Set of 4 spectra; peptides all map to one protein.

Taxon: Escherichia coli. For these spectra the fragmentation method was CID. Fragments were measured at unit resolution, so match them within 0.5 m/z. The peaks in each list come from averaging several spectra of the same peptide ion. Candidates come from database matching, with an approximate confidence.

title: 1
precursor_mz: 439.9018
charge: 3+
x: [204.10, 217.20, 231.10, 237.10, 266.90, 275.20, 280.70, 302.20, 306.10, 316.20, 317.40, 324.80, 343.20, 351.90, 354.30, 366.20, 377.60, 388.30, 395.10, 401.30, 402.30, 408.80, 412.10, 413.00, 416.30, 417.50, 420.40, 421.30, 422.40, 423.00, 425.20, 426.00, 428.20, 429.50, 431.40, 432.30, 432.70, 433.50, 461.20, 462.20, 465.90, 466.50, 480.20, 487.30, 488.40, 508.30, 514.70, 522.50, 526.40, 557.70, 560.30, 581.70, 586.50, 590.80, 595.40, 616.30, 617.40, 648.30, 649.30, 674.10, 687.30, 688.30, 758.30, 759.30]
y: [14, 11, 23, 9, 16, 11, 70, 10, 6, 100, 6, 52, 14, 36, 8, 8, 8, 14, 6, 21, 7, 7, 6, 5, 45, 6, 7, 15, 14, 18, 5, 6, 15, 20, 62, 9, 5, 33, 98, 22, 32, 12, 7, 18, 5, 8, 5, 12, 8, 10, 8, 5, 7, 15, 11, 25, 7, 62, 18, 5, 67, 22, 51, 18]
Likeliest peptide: HEGHVAAEVIAGK
Match confidence: near certain, 99%
Runners-up: none
Peak assignments: 204.10 -> y2; 231.10 -> b4²⁺; 266.90 -> b2; 275.20 -> y3; 280.70 -> b5²⁺; 306.10 -> b3-H2O; 316.20 -> b6²⁺; 351.90 -> b7²⁺; 388.30 -> y4; 416.30 -> b8²⁺; 429.50 -> y9²⁺; 461.20 -> b4; 462.20 -> b4 M+1; 465.90 -> b9²⁺; 487.30 -> y5; 488.40 -> y5 M+1; 522.50 -> b10²⁺; 526.40 -> y11²⁺; 557.70 -> b11²⁺; 560.30 -> b5; 586.50 -> b12²⁺; 590.80 -> y12²⁺; 616.30 -> y6; 617.40 -> y6 M+1; 687.30 -> y7; 688.30 -> y7 M+1; 758.30 -> y8; 759.30 -> y8 M+1

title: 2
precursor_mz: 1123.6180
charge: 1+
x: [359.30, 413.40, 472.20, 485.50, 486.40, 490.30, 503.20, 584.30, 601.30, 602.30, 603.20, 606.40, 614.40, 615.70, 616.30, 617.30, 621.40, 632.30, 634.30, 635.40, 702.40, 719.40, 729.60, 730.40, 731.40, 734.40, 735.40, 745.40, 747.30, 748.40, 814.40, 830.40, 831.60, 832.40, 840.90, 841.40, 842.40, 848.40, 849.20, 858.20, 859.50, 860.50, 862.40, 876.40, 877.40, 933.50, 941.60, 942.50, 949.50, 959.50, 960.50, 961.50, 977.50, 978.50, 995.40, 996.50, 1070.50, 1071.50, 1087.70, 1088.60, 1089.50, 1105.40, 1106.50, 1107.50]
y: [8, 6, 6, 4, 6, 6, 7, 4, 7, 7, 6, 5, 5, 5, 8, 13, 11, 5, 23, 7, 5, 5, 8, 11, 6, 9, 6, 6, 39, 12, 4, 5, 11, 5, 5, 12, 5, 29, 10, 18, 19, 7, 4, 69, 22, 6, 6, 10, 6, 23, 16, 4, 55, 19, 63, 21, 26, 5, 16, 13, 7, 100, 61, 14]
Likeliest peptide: KFNLMLETK
Match confidence: near certain, 99%
Runners-up: none
Peak assignments: 616.30 -> b5-H2O; 621.40 -> y5; 634.30 -> b5; 635.40 -> b5 M+1; 734.40 -> y6; 747.30 -> b6; 748.40 -> b6 M+1; 848.40 -> y7 or a7; 876.40 -> b7; 877.40 -> b7 M+1; 959.50 -> b8-H2O; 960.50 -> b8-H2O M+1; 977.50 -> b8; 978.50 -> b8 M+1; 995.40 -> y8; 996.50 -> y8 M+1

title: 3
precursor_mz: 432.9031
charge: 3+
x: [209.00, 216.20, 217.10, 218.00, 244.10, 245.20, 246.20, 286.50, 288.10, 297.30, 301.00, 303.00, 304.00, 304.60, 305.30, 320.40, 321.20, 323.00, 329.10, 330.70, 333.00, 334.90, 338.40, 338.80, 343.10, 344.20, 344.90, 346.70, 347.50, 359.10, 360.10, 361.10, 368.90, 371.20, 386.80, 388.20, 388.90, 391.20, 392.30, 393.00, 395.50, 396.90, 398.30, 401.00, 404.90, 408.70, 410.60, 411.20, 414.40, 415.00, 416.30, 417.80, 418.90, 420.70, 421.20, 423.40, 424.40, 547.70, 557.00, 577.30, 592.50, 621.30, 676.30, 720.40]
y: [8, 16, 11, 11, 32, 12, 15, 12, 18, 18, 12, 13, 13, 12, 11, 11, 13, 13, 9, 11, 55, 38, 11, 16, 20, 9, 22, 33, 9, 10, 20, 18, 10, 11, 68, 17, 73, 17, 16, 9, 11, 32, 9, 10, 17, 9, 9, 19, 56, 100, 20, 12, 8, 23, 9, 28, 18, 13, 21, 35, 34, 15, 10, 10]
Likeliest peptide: LAEHGIVFGEPK
Match confidence: very likely, 95%
Runners-up: none
Peak assignments: 244.10 -> y2; 338.80 -> y6²⁺; 395.50 -> y7²⁺ or y11³⁺; 557.00 -> y10²⁺; 577.30 -> y5; 592.50 -> y11²⁺; 621.30 -> b6; 676.30 -> y6; 720.40 -> b7

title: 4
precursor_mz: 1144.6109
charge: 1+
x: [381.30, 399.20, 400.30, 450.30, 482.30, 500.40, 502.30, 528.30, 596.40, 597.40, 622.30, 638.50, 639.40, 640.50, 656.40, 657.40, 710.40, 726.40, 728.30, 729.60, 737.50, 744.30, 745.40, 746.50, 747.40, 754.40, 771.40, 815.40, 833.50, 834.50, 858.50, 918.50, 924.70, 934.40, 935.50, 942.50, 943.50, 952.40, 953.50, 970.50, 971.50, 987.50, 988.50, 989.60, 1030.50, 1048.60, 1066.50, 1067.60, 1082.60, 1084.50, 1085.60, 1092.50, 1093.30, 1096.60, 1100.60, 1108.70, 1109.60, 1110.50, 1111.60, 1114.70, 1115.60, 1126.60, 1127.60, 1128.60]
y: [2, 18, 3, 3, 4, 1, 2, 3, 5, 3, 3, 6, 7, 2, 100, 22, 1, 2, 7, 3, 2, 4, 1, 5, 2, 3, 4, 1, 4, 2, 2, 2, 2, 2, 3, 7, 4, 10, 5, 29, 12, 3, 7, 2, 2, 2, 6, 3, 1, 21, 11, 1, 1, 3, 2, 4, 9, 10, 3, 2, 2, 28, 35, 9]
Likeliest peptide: LIFDKESHR
Match confidence: near certain, 99%
Runners-up: none
Peak assignments: 399.20 -> y3; 400.30 -> y3 M+1; 656.40 -> y5; 657.40 -> y5 M+1; 952.40 -> b8-H2O; 953.50 -> b8-H2O M+1; 970.50 -> b8; 971.50 -> b8 M+1; 1126.60 -> precursor-H2O; 1127.60 -> precursor-NH3

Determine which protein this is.
Dihydrolipoyl dehydrogenase (lpdA, P0A9P0).

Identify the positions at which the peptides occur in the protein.
LAEHGIVFGEPK (69-80), KFNLMLETK (229-237), HEGHVAAEVIAGK (326-338), LIFDKESHR (399-407).

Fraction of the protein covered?
43 of 474 residues (9%).